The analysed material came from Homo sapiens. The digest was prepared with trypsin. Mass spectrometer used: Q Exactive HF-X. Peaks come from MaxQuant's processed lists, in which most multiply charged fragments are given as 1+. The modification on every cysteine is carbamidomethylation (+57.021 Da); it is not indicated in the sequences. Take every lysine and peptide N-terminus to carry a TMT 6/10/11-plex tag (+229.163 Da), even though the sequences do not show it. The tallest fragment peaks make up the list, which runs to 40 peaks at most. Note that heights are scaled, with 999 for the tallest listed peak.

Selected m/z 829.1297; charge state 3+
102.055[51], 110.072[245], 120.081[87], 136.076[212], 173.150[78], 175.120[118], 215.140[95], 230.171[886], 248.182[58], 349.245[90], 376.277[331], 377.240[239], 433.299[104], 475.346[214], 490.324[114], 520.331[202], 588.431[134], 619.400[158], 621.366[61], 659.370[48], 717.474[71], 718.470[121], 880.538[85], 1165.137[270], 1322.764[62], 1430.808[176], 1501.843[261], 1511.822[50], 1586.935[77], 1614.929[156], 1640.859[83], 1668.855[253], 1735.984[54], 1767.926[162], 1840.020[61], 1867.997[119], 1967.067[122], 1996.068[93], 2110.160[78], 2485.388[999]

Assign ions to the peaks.
y(1) 376.277 | y(2) 433.299 | y(3) 520.331 | y(4) 619.400 | y(5) 718.470 | y(13) 1735.984 | y(15) 1996.068 | b(1) 377.240 | b(2) 490.324 | b(3) 621.366 | b(8) 1322.764 | b(11) 1668.855 | b(12) 1767.926 | a(1) 349.245 | a(11) 1640.859 | prec 2485.388 | imm(E) 102.055 | imm(F) 120.081 | cleaved tag 230.171

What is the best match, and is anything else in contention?
FIMESGAKGCEVVVSGK (prob. 0.99)

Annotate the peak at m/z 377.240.
m/z 377.240 corresponds to b(1), i.e. the first residue (F), charge 1+.